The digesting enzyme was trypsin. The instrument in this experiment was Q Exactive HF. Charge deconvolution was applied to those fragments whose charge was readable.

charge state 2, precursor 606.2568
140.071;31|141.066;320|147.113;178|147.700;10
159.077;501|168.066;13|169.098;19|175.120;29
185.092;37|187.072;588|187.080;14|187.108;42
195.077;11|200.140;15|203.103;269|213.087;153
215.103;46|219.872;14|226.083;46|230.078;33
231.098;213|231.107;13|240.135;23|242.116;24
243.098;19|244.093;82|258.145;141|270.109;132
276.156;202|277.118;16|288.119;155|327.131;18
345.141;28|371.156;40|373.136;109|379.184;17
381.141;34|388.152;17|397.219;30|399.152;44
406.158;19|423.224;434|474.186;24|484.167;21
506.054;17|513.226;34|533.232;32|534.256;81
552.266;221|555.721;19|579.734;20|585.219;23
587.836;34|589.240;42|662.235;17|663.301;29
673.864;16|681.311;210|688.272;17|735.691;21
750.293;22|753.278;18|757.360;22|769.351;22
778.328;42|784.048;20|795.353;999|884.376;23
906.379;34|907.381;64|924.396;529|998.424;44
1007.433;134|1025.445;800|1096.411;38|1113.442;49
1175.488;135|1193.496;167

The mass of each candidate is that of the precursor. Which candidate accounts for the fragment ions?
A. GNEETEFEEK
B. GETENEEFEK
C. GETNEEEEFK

The answer is B. b and y ion matches: 4 for A, 11 for B and 9 for C.

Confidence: 99%
Ions assigned:
795.353: y6
1025.445: y8
187.072: b2
924.396: y7
159.077: a2
423.224: y3
203.103: ET-CO internal
552.266: y4
231.098: ET internal
681.311: y5
276.156: y2
147.113: y1
288.119: b3
213.087: ET-H2O internal
258.145: y2-H2O
1007.433: y8-H2O
270.109: b3-H2O
373.136: ENE internal
244.093: EN internal
534.256: y4-H2O
226.083: EN-H2O internal
399.152: b4-H2O
778.328: y6-NH3
906.379: y7-H2O
513.226: y8²⁺
663.301: y5-H2O
345.141: TEN internal
474.186: ETEN internal
406.158: EEF internal
327.131: TEN-H2O internal
388.152: EEF-H2O internal
277.118: EF internal